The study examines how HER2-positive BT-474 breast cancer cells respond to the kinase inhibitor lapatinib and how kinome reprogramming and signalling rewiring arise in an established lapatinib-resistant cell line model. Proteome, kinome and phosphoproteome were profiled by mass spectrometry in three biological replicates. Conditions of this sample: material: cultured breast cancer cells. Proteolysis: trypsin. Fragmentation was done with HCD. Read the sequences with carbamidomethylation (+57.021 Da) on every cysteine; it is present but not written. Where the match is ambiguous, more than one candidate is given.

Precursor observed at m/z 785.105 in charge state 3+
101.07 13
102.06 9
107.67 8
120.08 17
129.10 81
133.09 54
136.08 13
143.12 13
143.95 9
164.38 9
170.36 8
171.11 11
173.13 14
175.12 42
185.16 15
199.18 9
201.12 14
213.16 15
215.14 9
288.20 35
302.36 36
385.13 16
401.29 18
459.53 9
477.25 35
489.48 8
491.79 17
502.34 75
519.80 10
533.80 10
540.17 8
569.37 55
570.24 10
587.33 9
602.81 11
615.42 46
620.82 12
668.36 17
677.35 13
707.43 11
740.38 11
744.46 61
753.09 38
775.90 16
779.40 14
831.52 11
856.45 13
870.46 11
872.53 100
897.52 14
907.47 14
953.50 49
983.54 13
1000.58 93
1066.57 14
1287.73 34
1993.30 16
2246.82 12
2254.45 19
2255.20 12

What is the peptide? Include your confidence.
IVKLDPGDDISSLQQEITILR
Certainty: 0.99

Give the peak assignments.
101.07 immonium Q | 102.06 immonium E | 173.13 internal IS-28 | 175.12 y1 | 185.16 a2 | 201.12 internal IS | 213.16 b2 | 215.14 internal IT | 288.20 y2 | 385.13 internal DPGD | 401.29 y3 | 477.25 b9^2 | 491.79 y8-18^2 | 502.34 y4 | 533.80 b10^2 | 569.37 b5 | 615.42 y5 | 620.82 b12^2 | 668.36 b13-18^2 | 744.46 y6 | 872.53 y7 | 953.50 b9 | 983.54 y8-17 | 1000.58 y8 | 1066.57 b10 | 1287.73 y11

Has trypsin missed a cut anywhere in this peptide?
The missed-cleavage count is 1, with no cut after K3.

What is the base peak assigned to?
The identity of the m/z 872.53 peak is y7: the last 7 residues (QEITILR), charge 1+.